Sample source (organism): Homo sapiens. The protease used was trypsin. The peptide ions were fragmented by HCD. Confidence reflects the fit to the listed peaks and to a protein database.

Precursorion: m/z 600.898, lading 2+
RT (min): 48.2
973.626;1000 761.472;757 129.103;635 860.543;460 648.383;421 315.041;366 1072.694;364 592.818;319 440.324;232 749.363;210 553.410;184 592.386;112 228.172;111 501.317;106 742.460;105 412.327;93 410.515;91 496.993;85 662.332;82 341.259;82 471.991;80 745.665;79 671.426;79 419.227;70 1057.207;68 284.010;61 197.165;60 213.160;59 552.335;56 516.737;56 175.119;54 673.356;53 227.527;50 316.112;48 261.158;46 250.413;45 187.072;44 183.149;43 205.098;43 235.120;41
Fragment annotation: 175.119 y1, 213.160 internal VL, 228.172 b2, 341.259 b3, 440.324 b4, 501.317 y4, 553.410 b5, 592.386 precursor-NH3^2, 648.383 y5, 761.472 y6, 860.543 y7, 973.626 y8, 1072.694 y9
ID: KVLVLFVVQR
Probability correct: 0.99
Monoisotopic mass: 1199.7754 Da | Precursor neutral mass: 1199.781 Da